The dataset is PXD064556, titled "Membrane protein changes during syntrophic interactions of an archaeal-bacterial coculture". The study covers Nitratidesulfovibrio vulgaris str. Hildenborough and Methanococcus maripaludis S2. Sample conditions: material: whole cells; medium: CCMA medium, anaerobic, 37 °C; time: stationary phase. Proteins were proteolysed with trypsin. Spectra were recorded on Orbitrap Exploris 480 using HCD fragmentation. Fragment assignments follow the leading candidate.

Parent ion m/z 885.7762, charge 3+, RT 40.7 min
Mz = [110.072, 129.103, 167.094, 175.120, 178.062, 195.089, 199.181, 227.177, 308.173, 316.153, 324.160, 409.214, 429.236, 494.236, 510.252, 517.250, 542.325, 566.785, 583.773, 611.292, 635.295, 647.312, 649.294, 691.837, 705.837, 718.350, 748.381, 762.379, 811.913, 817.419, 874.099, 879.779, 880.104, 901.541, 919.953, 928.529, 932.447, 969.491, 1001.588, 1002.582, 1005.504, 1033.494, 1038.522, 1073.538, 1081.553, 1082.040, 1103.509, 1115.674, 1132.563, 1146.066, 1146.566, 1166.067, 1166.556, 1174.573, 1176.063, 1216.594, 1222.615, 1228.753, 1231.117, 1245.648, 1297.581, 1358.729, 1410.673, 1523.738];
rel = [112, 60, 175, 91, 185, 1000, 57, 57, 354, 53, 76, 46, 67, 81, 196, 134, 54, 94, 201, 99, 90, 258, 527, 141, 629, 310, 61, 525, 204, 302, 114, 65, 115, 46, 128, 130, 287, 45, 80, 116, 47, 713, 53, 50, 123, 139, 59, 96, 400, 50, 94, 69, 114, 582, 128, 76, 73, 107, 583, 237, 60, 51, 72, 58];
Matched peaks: y1+ 175.12, y4+ 510.25, y5+ 647.31, y5++ 324.16, y6+ 718.35, y7+ 817.42, y7++ 409.21, y8+ 932.45, y9+ 1033.49, y9++ 517.25, y10+ 1132.56, y10++ 566.79, y11+ 1245.65, y12+ 1358.73, y19++ 1146.07, y20++ 1174.57, y21++ 1231.12, b2+ 195.09, b3+ 308.17, b5+ 494.24, b10++ 583.77, b11+ 1297.58, b11++ 649.29, b12+ 1410.67, b12++ 705.84, b13+ 1523.74, b13++ 762.38, b14++ 811.91, b16++ 919.95, b17++ 969.49, b19++ 1073.54, y20-NH3++ 1166.07, a2+ 167.09, p-NH3+++ 880.10, int LL-CO 199.18, int LL 227.18, int VTD 316.15, int LVTD 429.24, imm. H 110.07, y19++ isotope 1146.57
Assignment: GHLGESWRENMLLVTDVAHGFMR
Reliability: high
Competing matches: none
Mods: none | Elemental formula: C116H179N35O33S2 | Precursor error: +8.3 ppm | Explained intensity: 80% | Bond coverage: 15 of 22 | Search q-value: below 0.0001 | Protein: Glucose-6-phosphate isomerase (pgi, Q725H4) | Protein positions: 156-178 | Taxon: Nitratidesulfovibrio vulgaris